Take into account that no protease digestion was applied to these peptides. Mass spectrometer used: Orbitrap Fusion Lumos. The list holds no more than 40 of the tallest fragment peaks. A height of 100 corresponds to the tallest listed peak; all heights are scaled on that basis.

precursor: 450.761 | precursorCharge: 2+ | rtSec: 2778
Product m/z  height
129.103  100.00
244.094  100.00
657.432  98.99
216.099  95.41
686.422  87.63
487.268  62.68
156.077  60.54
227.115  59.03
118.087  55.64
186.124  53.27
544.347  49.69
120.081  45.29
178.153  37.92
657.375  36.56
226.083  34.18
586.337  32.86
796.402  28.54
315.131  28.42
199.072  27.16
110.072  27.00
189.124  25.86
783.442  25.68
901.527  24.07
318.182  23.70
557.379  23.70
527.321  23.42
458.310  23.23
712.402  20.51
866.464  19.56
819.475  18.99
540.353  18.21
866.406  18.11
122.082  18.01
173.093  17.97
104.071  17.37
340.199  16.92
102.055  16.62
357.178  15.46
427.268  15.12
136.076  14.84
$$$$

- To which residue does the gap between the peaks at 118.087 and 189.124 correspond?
  The residue matching the gap of 71.037 is alanine (A), residue mass 71.037.

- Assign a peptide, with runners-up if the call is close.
  1) NELKINAV	98%

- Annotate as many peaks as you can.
  imm. E (102.06), y1 (118.09), y2 (189.12), a2 (216.10), b2-H2O (226.08), b2 (244.09), b3 (357.18), int KINA (427.27), y5-NH3 (527.32), y5 (544.35), y6 (657.43), b6 (712.40), b7 (783.44)
Probably co-isolated: NEAVFIAH (2+, m/z 450.73): y1 (156.08), y2 (227.12), b3 (315.13), y3 (340.20), y4 (487.27), y5 (586.34), y6 (657.38)